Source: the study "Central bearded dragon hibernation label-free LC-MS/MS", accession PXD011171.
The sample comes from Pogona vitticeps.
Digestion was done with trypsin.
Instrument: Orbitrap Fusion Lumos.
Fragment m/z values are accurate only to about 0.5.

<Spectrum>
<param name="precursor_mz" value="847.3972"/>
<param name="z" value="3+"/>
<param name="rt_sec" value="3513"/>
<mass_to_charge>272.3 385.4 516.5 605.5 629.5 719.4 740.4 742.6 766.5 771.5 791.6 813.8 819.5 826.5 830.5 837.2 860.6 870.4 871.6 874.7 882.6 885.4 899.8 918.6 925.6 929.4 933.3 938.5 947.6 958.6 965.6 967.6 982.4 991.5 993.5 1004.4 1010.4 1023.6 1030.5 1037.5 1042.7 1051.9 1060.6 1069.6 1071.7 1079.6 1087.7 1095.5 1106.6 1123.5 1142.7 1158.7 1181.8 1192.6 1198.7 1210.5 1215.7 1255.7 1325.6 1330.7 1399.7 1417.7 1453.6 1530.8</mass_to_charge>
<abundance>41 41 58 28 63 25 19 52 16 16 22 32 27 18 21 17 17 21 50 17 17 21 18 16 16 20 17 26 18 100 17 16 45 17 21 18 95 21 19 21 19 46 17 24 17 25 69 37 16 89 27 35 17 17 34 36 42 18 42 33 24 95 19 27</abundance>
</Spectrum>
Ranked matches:
1. SRDMDNQYLSDQESELLMLPR, 0.99
Modified residues: none | Chemical formula: C105H170N30O39S2 | Calculated mass: 2539.1683 Da | Explained intensity: 58% | Bond coverage: 13 of 20 | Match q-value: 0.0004 | Protein: Regulating synaptic membrane exocytosis protein 1 isoform X1 (RIMS1, A0ABM5GDQ8) | Location: 1037-1057 | Taxon: Pogona vitticeps | Neutral mass: 2539.170 Da | Residues whose order the peaks leave open: S1-N6, Q7-Y8, P20-R21
Labelled peaks: 272.3 -> y2 | 385.4 -> y3 | 516.5 -> y4 | 629.5 -> y5 | 742.6 -> y6 | 871.6 -> y7 | 958.6 -> y8 | 1087.7 -> y9 | 1215.7 -> y10 | 1330.7 -> y11 | 1417.7 -> y12 | 1530.8 -> y13 | 719.4 -> b6 | 1010.4 -> b8 | 1123.5 -> b9 | 1210.5 -> b10 | 1325.6 -> b11 | 1453.6 -> b12 | 1399.7 -> y12-H2O | 993.5 -> b8-NH3 | 1106.6 -> b9-NH3 | 1192.6 -> b10-H2O | 826.5 -> b14-H2O^2+ | 947.6 -> b16-H2O^2+ | 1095.5 -> a9 | 1069.6 -> y9-H2O or b18-H2O^2+